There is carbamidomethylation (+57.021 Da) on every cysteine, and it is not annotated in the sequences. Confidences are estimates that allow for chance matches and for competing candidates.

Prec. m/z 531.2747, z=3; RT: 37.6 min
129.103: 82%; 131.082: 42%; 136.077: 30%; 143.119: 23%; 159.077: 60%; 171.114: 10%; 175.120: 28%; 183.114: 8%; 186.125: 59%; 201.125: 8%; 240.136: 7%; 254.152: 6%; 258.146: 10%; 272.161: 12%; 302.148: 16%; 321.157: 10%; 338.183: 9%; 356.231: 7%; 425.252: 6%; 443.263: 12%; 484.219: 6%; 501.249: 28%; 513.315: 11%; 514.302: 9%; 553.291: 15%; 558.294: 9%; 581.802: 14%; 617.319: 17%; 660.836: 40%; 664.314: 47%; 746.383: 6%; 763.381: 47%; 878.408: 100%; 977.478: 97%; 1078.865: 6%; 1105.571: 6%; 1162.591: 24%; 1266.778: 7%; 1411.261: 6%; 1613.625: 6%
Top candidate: TGLSAGKVDVYYYR (prob. 99%)
Mods: none
Calculated monoisotopic mass: 1590.8042 Da
Matched intensity: 81%
Cleavages seen: 12 of 13
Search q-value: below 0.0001
From protein: Methyl-CpG-binding domain protein 2 isoform X2 (LOC113503588, A0A7E5WMS6)
Location: 31-44
Order taken from the database: T1-G2
Ion assignments: {"y6": 878.408, "y7": 977.478, "b2": 159.077, "int GK": 186.125, "y5": 763.381, "y4": 664.314, "a2": 131.082, "y11^2+": 660.836, "imm. Y": 136.077, "y1": 175.120, "y3": 501.249, "y9": 1162.591, "int GL-CO": 143.119, "y10^2+": 617.319, "y8^2+": 553.291, "y9^2+": 581.802, "b3": 272.161, "int GLS": 258.146, "int GL": 171.114, "y2-NH3": 321.157, "y2": 338.183, "int LS-H2O": 183.114, "int LS": 201.125, "int AGKV": 356.231, "int GLS-H2O": 240.136, "y3-NH3": 484.219, "y8": 1105.571, "b3-H2O": 254.152}

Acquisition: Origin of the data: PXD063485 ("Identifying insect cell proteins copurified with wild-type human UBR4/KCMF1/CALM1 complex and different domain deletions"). The sample material stems from Trichoplusia ni. The sample: strain: High Five cells; material: purified recombinant human UBR4/KCMF1/CALM1 complex with copurified insect proteins; extract: HisTrap affinity and size-exclusion purification. The proteins were cleaved with trypsin. MS instrument: Orbitrap Exploris 480 | fragmentation: HCD.